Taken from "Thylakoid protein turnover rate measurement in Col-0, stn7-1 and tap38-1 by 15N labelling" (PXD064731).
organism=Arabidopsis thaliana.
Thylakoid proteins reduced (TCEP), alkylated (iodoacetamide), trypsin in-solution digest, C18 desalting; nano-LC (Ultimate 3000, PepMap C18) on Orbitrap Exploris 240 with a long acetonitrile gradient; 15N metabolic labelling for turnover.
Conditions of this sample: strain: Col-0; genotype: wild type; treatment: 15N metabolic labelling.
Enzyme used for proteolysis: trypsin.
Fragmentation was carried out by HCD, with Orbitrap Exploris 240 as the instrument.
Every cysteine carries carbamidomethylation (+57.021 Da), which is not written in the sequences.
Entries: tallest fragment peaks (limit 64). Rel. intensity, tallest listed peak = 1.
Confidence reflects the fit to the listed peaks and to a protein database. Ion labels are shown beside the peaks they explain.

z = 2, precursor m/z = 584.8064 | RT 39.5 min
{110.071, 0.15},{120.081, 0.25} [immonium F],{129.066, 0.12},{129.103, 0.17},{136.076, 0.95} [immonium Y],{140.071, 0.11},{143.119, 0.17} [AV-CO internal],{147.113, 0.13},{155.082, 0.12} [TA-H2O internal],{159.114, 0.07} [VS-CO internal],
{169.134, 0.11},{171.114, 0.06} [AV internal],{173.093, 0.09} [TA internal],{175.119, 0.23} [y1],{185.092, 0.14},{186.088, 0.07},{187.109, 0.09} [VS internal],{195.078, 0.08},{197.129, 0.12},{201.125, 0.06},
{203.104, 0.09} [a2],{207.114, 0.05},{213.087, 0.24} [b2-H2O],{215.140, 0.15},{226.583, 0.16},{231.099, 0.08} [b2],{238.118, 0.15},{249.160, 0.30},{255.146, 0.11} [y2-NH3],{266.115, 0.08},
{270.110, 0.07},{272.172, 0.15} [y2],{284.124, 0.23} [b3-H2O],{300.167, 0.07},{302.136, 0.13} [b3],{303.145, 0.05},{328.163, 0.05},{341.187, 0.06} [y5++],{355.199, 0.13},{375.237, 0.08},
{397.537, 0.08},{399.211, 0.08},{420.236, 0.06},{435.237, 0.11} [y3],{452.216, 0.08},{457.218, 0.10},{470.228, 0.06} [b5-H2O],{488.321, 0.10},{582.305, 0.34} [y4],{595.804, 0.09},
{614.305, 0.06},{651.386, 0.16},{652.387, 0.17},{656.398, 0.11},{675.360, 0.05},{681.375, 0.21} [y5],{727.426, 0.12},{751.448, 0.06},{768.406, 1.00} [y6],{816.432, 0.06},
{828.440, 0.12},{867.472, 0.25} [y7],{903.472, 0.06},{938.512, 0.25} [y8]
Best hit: ETAVSVFYPR
Posterior probability: 99%
Runners-up: none
Molecular formula: C54H81N13O16
Calculated monoisotopic mass: 1167.5924 Da
Measured neutral mass: 1167.598 Da